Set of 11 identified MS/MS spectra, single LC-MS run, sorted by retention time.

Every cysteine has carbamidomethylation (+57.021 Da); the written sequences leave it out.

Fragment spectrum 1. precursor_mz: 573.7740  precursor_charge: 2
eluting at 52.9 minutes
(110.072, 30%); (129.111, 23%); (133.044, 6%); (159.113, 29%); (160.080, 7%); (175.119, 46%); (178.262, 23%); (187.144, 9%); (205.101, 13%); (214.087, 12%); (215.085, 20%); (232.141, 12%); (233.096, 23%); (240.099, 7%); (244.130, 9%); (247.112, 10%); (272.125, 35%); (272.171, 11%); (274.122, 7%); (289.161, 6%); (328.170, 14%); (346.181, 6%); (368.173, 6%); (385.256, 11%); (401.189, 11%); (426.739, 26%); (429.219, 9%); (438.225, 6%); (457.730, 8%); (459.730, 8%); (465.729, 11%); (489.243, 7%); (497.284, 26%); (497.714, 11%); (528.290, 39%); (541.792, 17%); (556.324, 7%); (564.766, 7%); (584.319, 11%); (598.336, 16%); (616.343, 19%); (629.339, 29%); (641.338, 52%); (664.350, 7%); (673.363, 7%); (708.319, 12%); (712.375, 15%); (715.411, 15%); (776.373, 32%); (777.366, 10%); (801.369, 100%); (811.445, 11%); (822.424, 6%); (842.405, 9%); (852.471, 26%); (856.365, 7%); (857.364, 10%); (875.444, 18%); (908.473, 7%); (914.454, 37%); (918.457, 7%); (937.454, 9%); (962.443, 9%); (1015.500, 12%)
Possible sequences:
1. MTICGSPQPR, probability 0.99
Cleavages seen: 8 of 9
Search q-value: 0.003
Protein's organism: Rhizobium etli
Residues the ladder does not order: P7-Q8
Interpreted peaks: 801.369: y7+, 641.338: y6+, 175.119: y1+, 914.454: y8+, 497.284: y4+, 233.096: b2+, 215.085: b2-H2O+, 328.170: b3-H2O+, 205.101: a2+, 1015.500: y9+, 401.189: y7++, 272.171: y2+, 584.319: y5+, 857.364: b8-H2O+, 457.730: y8++, 564.766: precursor-H2O++, 133.044: imm C(cam), 346.181: b3+

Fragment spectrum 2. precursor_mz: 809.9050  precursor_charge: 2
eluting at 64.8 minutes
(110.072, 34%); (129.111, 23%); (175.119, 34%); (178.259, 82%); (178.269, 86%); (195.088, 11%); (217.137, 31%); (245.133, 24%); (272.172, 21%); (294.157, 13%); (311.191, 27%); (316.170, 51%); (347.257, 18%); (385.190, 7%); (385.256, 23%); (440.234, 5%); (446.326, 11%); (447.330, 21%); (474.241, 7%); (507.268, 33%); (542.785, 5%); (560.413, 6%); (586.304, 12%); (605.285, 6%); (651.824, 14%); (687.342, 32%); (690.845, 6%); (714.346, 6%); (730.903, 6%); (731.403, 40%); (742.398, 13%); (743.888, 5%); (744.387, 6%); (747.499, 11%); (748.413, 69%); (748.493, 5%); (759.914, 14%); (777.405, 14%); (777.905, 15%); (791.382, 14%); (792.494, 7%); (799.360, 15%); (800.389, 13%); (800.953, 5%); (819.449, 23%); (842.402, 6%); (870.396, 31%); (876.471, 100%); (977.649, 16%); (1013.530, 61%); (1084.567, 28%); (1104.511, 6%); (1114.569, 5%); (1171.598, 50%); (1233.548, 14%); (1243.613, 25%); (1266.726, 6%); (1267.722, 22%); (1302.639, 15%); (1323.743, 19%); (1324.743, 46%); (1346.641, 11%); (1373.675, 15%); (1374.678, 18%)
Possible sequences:
1. MLAMSAHGAPHELPR at M+1, probability 0.99
Cleavages seen: 13 of 14
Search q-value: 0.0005
Protein's organism: Rhizobium etli
Residues the ladder does not order: P10-H11
Interpreted peaks: 876.471: y8+, 748.413: y6+, 1013.530: y9+, 316.170: b3+, 1171.598: y11+, 175.119: y1+, 110.072: imm H, 507.268: y9++, 687.342: y13++, 870.396: b9+, 217.137: a2+, 1084.567: y10+, 245.133: b2+, 819.449: y7+, 385.256: y3+, 272.172: y2+, 1374.678: y13+ iso1, 1302.639: y12+, 1373.675: y13+, 799.360: b8+, 1233.548: b12+, 651.824: y12++, 586.304: y11++, 1346.641: b13+, 195.088: HG internal, 605.285: b6+, 744.387: y14++ iso1, 842.402: a9+, 1104.511: b11+, 542.785: y10++, 743.888: y14++

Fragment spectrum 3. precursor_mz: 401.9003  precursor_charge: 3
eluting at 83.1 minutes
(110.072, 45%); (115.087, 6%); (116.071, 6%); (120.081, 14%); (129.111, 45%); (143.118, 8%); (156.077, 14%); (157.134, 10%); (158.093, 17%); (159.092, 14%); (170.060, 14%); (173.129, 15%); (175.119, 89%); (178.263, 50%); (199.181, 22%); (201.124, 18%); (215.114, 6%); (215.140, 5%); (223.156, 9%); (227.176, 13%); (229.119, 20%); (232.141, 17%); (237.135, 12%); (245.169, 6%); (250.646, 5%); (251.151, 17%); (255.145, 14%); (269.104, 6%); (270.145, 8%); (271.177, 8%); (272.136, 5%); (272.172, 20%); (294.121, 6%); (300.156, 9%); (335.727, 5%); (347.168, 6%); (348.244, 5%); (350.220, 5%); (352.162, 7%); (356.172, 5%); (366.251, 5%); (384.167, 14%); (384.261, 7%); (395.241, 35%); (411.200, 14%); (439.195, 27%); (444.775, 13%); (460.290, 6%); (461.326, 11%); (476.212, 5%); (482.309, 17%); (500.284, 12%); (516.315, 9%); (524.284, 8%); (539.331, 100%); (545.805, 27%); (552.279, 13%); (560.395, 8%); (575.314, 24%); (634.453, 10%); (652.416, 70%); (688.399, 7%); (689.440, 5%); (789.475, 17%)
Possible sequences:
1. ISDVHLGPLPR, probability 0.99
Cleavages seen: 9 of 10
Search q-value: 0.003
Protein's organism: Rhizobium etli
Residues the ladder does not order: P8-L9
Interpreted peaks: 539.331: y5+, 175.119: y1+, 652.416: y6+, 110.072: imm H, 395.241: y7++, 439.195: SDVH internal, 545.805: y10++, 272.172: y2+, 201.124: b2+, 482.309: y4+, 158.093: y1-NH3+, 251.151: HL internal, 789.475: y7+, 173.129: a2+, 255.145: y2-NH3+, 552.279: b5+, 444.775: y8++, 237.135: VH internal, 223.156: HL-CO internal, 524.284: a5+, 352.162: DVH internal, 350.220: VHL internal

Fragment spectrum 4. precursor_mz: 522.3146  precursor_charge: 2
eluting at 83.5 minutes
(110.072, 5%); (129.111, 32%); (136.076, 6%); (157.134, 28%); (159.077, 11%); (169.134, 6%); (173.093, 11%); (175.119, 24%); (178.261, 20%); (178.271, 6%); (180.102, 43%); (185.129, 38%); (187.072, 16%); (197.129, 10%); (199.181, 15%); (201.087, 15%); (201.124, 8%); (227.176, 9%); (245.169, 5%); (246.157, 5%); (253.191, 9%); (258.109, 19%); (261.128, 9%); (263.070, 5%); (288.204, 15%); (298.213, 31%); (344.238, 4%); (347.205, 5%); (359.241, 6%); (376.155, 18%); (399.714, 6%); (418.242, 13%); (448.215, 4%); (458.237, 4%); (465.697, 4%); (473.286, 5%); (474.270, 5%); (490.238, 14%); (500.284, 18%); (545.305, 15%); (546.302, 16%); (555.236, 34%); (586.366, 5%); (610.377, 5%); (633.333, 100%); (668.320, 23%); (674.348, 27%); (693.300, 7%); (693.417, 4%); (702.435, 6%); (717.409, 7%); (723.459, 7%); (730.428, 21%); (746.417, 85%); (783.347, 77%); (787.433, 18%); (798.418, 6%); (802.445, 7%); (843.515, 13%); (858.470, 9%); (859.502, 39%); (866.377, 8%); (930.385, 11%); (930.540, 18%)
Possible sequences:
1. LAILSQAATR, probability 0.99
Cleavages seen: 8 of 9
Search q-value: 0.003
Protein's organism: Rhizobium etli
Residues the ladder does not order: A8-T9
Interpreted peaks: 633.333: y6+, 746.417: y7+, 859.502: y8+, 185.129: b2+, 298.213: b3+, 157.134: a2+, 175.119: y1+, 930.540: y9+, 546.302: y5+, 418.242: y4+, 347.205: y3+

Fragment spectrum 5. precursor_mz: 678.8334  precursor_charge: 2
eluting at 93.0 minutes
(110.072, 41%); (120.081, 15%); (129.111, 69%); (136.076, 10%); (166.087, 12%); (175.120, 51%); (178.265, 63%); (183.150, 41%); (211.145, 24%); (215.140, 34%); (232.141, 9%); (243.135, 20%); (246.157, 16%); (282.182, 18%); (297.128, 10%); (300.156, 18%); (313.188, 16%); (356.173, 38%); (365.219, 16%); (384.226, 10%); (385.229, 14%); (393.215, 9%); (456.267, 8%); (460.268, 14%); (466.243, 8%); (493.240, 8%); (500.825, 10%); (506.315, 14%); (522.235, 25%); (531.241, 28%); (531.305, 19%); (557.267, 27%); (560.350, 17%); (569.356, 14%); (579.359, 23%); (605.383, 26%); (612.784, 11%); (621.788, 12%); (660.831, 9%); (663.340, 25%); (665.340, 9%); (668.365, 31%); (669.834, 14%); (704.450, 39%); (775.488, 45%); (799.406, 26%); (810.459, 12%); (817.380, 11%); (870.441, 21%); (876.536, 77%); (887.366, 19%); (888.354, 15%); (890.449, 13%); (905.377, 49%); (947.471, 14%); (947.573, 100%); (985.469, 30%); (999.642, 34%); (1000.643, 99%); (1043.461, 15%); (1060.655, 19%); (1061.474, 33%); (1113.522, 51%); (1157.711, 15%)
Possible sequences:
1. LEGADAMHAWVR at M+1, probability 0.99
Cleavages seen: 10 of 11
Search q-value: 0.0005
Protein's organism: Rhizobium etli
Residues the ladder does not order: W10-V11
Interpreted peaks: 175.120: y1+, 1113.522: y10+, 110.072: imm H, 215.140: a2+, 668.365: y5+, 985.469: y8+, 799.406: y6+, 870.441: y7+, 243.135: b2+, 531.305: y4+, 300.156: b3+, 460.268: y3+, 621.788: y11++, 612.784: y11-H2O++, 493.240: y8++

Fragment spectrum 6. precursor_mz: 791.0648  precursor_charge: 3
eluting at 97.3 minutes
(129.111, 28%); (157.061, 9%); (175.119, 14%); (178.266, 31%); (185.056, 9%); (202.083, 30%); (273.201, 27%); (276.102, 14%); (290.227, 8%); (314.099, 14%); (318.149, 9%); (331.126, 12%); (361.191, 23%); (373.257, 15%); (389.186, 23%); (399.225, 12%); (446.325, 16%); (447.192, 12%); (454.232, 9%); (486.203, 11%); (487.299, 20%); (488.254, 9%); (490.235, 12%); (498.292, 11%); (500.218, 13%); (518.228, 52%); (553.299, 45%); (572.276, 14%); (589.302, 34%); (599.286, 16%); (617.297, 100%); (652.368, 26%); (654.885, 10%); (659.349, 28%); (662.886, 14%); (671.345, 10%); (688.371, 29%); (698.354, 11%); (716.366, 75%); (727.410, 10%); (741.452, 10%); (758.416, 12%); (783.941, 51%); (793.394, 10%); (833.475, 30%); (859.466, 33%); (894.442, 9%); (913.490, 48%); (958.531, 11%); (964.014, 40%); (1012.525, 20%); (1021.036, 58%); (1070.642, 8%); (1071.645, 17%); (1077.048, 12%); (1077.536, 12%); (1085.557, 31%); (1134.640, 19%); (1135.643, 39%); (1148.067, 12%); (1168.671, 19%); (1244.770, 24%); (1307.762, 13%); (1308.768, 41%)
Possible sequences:
1. SNQ(+0.98)NTCVNQRPLVTVGDVVNR, probability 0.99
Cleavages seen: 14 of 20
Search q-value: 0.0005
Protein's organism: Rhizobium etli
Residues the ladder does not order: S1-N2, N8-Q9, P11-L12, G16-D17, V18-N20
Interpreted peaks: 1021.036: y18++, 783.941: y14++, 913.490: y16++, 964.014: y17++, 859.466: y8+, 1085.557: y19++, 202.083: b2+, 833.475: y15++, 659.349: y6+, 1012.525: y18-NH3++, 487.299: y4+, 1168.671: y11+, 175.119: y1+, 314.099: b3-NH3+, 662.886: y12++, 1077.048: y19-NH3++, 331.126: b3+, 758.416: y7+, 958.531: y9+, 185.056: b2-NH3+

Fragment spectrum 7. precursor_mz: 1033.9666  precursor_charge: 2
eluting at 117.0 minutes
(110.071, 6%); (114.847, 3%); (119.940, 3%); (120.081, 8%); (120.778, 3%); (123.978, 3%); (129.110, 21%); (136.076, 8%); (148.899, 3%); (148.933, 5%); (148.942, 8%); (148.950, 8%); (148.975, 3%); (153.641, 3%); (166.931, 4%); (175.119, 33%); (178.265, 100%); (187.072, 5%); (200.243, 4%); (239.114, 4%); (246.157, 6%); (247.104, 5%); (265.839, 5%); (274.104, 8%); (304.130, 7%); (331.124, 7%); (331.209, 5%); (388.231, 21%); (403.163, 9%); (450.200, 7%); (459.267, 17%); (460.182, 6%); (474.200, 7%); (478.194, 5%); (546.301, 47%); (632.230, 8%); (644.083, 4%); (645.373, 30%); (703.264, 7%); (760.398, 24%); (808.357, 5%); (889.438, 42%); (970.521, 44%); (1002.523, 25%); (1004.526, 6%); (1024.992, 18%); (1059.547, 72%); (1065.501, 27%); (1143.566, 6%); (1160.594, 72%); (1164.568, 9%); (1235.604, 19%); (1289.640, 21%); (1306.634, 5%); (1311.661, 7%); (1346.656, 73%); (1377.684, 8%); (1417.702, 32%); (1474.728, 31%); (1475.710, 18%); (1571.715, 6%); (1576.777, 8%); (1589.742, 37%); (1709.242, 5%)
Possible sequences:
1. TDGGFN(+0.98)GAGETGIEDVSAGGVR, probability 0.90
Cleavages seen: 18 of 21
Protein's organism: Rhizobium etli
Residues the ladder does not order: T1-G3, G20-V21
Interpreted peaks: 1346.656: y14+, 1059.547: y11+, 1160.594: y12+, 546.301: y6+, 889.438: y9+, 1589.742: y17+, 175.119: y1+, 1417.702: y15+, 1474.728: y16+, 645.373: y7+, 1002.523: y10+, 760.398: y8+, 1289.640: y13+, 388.231: y4+, 459.267: y5+, 120.081: imm F, 274.104: b3+, 632.230: b7-H2O+, 450.200: a5+, 703.264: b8-H2O+, 331.124: b4+, 460.182: b5-H2O+, 1143.566: y12-NH3+, 187.072: GE internal, 478.194: b5+, 331.209: y3+

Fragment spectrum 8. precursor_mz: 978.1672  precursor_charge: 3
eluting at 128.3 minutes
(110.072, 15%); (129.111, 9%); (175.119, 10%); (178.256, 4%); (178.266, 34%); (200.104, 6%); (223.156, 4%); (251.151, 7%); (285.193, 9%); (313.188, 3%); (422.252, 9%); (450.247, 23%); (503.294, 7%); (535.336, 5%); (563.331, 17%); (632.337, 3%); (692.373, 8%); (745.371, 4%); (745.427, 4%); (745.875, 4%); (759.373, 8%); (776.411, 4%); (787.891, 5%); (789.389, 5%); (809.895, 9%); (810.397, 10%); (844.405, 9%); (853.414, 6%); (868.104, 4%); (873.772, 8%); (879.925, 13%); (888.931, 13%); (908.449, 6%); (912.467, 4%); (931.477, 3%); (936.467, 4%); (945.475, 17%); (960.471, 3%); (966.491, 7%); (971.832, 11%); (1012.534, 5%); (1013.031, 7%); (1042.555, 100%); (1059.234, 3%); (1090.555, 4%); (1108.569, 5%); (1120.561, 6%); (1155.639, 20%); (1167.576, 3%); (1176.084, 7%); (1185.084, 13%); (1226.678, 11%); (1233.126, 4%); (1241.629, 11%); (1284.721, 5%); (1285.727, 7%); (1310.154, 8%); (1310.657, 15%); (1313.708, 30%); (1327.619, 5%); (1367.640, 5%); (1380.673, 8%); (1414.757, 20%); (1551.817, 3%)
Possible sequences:
1. AAGIHIETDTVTGNHTSALPAEIEQSIR at M+1, probability 0.99
Cleavages seen: 17 of 27
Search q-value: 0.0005
Protein's organism: Rhizobium etli
Residues the ladder does not order: A1-G3, T8-D9, T10-V11, T12-N14, P20-E22, Q25-I27
Interpreted peaks: 1042.555: y9+, 1313.708: y12+, 450.247: b5+, 1155.639: y10+, 1414.757: y13+, 945.475: b19++, 563.331: b6+, 110.072: imm H, 1310.657: y24++ iso1, 888.931: b18++, 1185.084: y22++, 879.925: b18-H2O++, 1226.678: y11+, 971.832: precursor-H2O+++, 1241.629: y23++, 175.119: y1+, 810.397: b16++ iso1, 285.193: a4+, 844.405: b17-H2O++, 422.252: a5+, 809.895: b16++, 1310.154: y24++, 1380.673: b14+, 759.373: b15++, 692.373: b7+, 1013.031: y19++ iso1, 503.294: y4+, 251.151: IH internal, 1176.084: y22-H2O++, 200.104: b3+, 908.449: b9+, 1120.561: y21++, 853.414: b17++, 1108.569: b11+, 535.336: a6+, 1012.534: y19++, 223.156: IH-CO internal, 912.467: y17++, 936.467: b19-H2O++, 1090.555: b11-H2O+, 776.411: y14++, 745.427: y6+, 632.337: y5+, 313.188: b4+, 1551.817: y14+

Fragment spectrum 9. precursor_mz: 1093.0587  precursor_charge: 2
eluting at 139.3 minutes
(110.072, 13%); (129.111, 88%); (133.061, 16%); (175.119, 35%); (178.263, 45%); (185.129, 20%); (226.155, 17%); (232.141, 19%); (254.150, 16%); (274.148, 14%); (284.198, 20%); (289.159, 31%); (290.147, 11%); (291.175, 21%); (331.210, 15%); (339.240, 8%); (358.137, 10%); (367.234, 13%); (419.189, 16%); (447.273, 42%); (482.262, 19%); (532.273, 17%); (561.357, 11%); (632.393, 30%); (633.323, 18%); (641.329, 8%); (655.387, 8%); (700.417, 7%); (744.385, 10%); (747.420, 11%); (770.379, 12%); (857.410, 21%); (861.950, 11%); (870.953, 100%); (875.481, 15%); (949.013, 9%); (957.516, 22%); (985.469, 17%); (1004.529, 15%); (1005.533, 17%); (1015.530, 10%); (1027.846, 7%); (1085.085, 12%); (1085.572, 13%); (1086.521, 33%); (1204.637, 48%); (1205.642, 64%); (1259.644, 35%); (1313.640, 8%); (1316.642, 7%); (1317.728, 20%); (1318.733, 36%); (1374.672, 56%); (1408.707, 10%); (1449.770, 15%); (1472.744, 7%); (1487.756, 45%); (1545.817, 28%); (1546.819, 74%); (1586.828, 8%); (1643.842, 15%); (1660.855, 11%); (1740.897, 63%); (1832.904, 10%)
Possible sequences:
1. MIDKPGVIDKTQSHTLEDR at M+2, probability 0.90
Cleavages seen: 9 of 18
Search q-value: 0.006
Protein's organism: Rhizobium etli
Residues the ladder does not order: M1-K10
Interpreted peaks: 175.119: y1+, 1086.521: y9+, 857.410: y7+, 633.323: y5+, 532.273: y4+, 985.469: y8+, 419.189: y3+, 110.072: imm H, 770.379: y6+, 290.147: y2+

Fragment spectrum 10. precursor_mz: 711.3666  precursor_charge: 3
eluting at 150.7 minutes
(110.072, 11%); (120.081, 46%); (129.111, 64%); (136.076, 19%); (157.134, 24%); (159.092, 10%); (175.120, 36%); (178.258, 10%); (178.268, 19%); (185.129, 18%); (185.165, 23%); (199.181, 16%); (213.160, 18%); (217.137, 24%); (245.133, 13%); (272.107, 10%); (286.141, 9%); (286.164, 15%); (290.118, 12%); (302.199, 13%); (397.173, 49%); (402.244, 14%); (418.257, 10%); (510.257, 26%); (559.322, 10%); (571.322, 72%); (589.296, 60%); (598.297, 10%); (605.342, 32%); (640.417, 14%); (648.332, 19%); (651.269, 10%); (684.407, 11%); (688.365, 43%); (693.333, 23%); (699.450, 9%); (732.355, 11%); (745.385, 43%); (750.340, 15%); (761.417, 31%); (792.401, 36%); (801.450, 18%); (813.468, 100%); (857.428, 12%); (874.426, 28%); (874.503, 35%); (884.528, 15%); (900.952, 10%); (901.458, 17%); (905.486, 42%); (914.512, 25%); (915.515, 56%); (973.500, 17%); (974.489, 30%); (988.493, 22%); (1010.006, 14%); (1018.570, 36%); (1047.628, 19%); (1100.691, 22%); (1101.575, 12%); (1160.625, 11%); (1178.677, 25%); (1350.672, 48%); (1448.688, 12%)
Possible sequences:
1. LAFAEIHPDYYQIPLADR, probability 0.90
Cleavages seen: 7 of 17
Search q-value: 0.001
Protein's organism: Rhizobium etli
Residues the ladder does not order: A4-H7, P8-Q12, P14-D17
Interpreted peaks: 571.322: y5+, 1350.672: y11+, 120.081: imm F, 792.401: y13-NH3++, 175.120: y1+, 974.489: y16++, 157.134: a2+, 136.076: imm Y, 185.129: b2+, 901.458: y15++ iso1, 286.164: y5++, 1010.006: y17++, 1448.688: b12+, 110.072: imm H, 684.407: y6+, 900.952: y15++

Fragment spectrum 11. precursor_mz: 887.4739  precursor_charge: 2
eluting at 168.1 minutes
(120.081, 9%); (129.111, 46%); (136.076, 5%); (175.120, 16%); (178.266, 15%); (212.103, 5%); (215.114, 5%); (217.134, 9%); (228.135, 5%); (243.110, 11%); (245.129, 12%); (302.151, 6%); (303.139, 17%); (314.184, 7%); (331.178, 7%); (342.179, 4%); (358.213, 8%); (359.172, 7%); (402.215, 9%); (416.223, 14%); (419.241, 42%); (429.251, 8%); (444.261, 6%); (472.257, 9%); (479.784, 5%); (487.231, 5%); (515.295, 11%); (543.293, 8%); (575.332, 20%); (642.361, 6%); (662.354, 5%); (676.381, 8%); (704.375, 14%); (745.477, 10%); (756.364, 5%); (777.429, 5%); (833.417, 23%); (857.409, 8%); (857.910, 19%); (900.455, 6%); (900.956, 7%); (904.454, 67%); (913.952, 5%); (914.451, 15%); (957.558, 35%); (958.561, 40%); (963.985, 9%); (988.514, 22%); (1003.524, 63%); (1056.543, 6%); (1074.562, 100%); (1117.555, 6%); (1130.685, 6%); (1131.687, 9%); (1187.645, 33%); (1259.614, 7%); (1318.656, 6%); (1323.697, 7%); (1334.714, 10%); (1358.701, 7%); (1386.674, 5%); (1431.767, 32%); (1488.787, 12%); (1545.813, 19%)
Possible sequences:
1. GAVGGPFLAVAEEGVPFR at M+1, probability 0.99
Cleavages seen: 13 of 17
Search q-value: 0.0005
Protein's organism: Rhizobium etli
Residues the ladder does not order: G1-V3, G14-V15, P16-F17
Interpreted peaks: 1074.562: y10+, 904.454: y8+, 1003.524: y9+, 419.241: y3+, 1187.645: y11+, 1431.767: y13+, 833.417: y7+, 575.332: y5+, 1545.813: y15+, 175.120: y1+, 704.375: y6+, 245.129: PF internal, 1488.787: y14+, 1334.714: y12+, 120.081: imm F, 217.134: PF-CO internal, 402.215: y3-NH3+, 429.251: PFLA internal, 358.213: PFL internal, 359.172: GGPF internal, 314.184: a5+, 1056.543: y10-H2O+, 302.151: GPF internal, 228.135: b3+, 212.103: GGP internal, 342.179: b5+

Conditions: The sample was taken from Rhizobium etli CFN 42. The digestion used trypsin. Which instrument and fragmentation? LTQ and HCD.